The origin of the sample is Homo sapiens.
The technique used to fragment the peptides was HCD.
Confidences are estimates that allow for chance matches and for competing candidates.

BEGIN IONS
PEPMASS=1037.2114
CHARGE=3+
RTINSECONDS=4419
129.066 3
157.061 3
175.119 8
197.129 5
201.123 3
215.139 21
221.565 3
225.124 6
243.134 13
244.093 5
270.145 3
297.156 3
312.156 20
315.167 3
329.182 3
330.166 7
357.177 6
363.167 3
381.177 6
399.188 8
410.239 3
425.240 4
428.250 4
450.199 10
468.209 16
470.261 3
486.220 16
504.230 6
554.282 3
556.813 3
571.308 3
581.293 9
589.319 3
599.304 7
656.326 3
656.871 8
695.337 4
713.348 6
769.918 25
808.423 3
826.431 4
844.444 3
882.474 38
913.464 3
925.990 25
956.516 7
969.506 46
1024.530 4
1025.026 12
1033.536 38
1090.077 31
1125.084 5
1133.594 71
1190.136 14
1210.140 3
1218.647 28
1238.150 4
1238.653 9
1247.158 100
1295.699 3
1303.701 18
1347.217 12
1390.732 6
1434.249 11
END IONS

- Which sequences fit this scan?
  1. Q(deam)LSSSIGGLSLQSSPQPESLRPVNLTQER: 99%

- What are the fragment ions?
  y1	175.119
PV internal	197.129
LS internal	201.123
a2	215.139
b2-H2O	225.124
b2	243.134
b3-H2O	312.156
y5-NH3^2+	315.167
SLQ internal	329.182
b3	330.166
b4-H2O	399.188
VNLT internal	428.250
b5-H2O	486.220
b5	504.230
y9^2+	556.813
b6-H2O	599.304
b7-H2O	656.326
y11^2+	656.871
b8-H2O	713.348
y13^2+	769.918
b9-H2O	826.431
b9	844.444
y15^2+	882.474
b10-H2O	913.464
y16^2+	925.990
y8	956.516
y17^2+	969.506
y18-H2O^2+	1024.530
y18-NH3^2+	1025.026
y18^2+	1033.536
y19^2+	1090.077
y20-NH3^2+	1125.084
y20^2+	1133.594
y21^2+	1190.136
y22-NH3^2+	1210.140
y22^2+	1218.647
y23-H2O^2+	1238.150
y23-NH3^2+	1238.653
y23^2+	1247.158
y11-NH3	1295.699
y24^2+	1303.701
y25^2+	1347.217
y26^2+	1390.732
y27^2+	1434.249

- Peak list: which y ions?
  y1, y8, y9, y11, y13, y15, y16, y17, y18, y19, y20, y21, y22, y23, y24, y25, y26 and y27.